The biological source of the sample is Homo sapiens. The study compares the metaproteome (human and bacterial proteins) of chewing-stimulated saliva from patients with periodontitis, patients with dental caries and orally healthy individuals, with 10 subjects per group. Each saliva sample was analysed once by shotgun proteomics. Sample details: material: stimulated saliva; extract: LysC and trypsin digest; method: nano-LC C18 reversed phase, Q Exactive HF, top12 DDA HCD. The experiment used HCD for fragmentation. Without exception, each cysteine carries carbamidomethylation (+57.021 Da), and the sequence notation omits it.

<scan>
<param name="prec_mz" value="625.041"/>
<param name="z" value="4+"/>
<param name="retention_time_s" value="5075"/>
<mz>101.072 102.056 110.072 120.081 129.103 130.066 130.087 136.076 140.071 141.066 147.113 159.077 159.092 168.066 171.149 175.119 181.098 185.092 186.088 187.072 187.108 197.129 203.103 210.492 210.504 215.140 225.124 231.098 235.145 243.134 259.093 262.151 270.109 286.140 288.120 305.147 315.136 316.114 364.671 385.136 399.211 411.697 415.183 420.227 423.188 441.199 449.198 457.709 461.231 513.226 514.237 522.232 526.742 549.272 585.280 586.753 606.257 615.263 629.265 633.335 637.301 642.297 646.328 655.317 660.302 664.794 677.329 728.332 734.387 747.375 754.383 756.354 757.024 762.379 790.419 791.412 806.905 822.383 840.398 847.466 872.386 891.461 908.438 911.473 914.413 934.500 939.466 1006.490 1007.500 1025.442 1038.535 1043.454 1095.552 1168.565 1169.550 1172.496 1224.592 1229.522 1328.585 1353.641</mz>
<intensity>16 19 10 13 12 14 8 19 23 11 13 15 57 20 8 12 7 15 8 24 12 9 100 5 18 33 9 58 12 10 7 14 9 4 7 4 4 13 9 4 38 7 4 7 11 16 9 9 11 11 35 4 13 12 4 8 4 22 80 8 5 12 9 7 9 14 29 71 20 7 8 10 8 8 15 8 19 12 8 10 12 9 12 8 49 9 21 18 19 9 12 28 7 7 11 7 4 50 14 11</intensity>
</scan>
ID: TEGQGDRQPTVVGEEWVDDHSR, 0.99
Calculated mass: 2496.1266 Da; Backbone bonds with an ion: 14 of 21; Source protein: Cornulin (CRNN, Q9UBG3); Residues: 427-448; Organism: Homo sapiens; Observed mass: 2496.135 Da; Order not shown by the fragments: T1-E2, Q4-Q8, P9-V11
Interpreted peaks:
175.119	y1 +R
262.151	y2 +S
399.211	y3 +H
514.237	y4 +D
629.265	y5 +D
315.136	y5++
728.332	y6 +V
364.671	y6++
914.413	y7 +W
457.709	y7++
1043.454	y8 +E
522.232	y8++
1172.496	y9 +E
586.753	y9++
1229.522	y10 +G
615.263	y10++
1328.585	y11 +V
664.794	y11++
756.354	y20+++
231.098	b2 +TE
288.120	b3 +G
872.386	b8
1169.550	b11 +PTV
585.280	b11++
449.198	y7-NH3++
1025.442	y8-H2O
513.226	y8-H2O++
606.257	y10-H2O++
270.109	b3-H2O
526.742	b10-H2O++
203.103	a2
159.077	int. EG-CO
186.088	int. GQ
187.072	int. EG
259.093	int. EE
286.140	int. VGE
316.114	int. GEE
415.183	int. VGEE
101.072	imm. Q
102.056	imm. E
110.072	imm. H
159.092	imm. W